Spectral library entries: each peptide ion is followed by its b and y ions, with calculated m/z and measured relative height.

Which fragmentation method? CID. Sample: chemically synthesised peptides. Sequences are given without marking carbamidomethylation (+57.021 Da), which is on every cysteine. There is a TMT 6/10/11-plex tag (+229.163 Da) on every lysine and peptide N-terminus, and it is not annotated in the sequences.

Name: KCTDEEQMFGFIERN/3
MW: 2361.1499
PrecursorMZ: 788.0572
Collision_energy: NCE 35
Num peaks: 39
289.16 3 y2
294.22 2 b1++
374.23 4 b2++
418.20 3 y3
424.76 4 b3++
482.27 87 b4++
531.29 5 y4
546.79 28 b5++
571.28 2 y9++
587.43 8 b1
611.31 45 b6++
635.80 2 y10++
675.34 100 b7++
678.36 11 y5
700.32 10 y11++
735.38 30 y6
740.86 58 b8++
747.46 4 b2
757.83 13 y12++
808.36 4 y13++
814.40 25 b9++
842.91 40 b10++
848.51 2 b3
882.45 28 y7
888.37 1 y14++
916.44 31 b11++
963.53 6 b4
972.98 66 b12++
1013.49 18 y8
1037.50 24 b13++
1092.58 3 b5
1115.56 3 b14++
1141.55 9 y9
1221.62 5 b6
1270.59 4 y10
1349.68 2 b7
1399.63 16 y11
1480.72 2 b8
1514.66 1 y12

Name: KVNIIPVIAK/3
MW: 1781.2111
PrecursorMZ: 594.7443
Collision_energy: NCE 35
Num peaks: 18
343.75 1 b2++
376.28 4 y1
378.76 5 y5++
400.77 10 b3++
447.31 9 y2
457.32 41 b4++
491.85 2 y7++
513.86 100 b5++
560.40 11 y3
562.38 12 b6++
611.92 8 b7++
659.47 3 y4
668.46 5 b8++
703.98 2 b9++
756.52 54 y5
869.60 3 y6
913.62 2 b4
1026.71 8 b5

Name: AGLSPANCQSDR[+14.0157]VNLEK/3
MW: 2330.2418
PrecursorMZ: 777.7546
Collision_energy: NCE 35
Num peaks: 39
301.21 15 b1
358.23 20 b2
366.73 2 y4++
376.28 33 y1
416.26 2 y5++
471.31 38 b3
501.32 92 y6++
505.32 23 y2
558.34 66 b4
602.35 2 y8++
618.40 20 y3
655.40 5 b5
666.38 9 y9++
726.43 28 b6
732.45 53 y4
746.39 53 y10++
750.87 24 b12++
800.41 5 b13++
803.41 8 y11++
831.51 32 y5
838.93 8 y12++
840.48 21 b7
857.43 16 b14++
887.46 100 y13++
913.97 9 b15++
930.98 76 y14++
978.49 67 b16++
987.52 43 y15++
1000.51 9 b8
1001.63 17 y6
1016.03 80 y16++
1116.66 2 y7
1128.57 8 b9
1203.69 1 y8
1215.60 4 b10
1330.63 47 b11
1331.75 29 y9
1599.81 2 b13
1773.91 2 y13

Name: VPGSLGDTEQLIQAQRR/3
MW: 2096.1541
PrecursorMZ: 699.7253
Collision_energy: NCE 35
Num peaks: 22
230.14 13 y3++
329.24 25 b1
506.80 13 y8++
530.32 1 y4
570.34 3 b4
571.33 2 y9++
621.85 47 y10++
658.37 2 y5
679.36 6 y11++
683.43 10 b5
740.45 3 b6
764.42 2 y13++
807.93 3 y14++
836.44 4 y15++
855.48 20 b7
884.54 100 y7
956.53 3 b8
962.03 8 b16++
1012.60 1 y8
1085.57 5 b9
1213.63 2 b10
1242.69 2 y10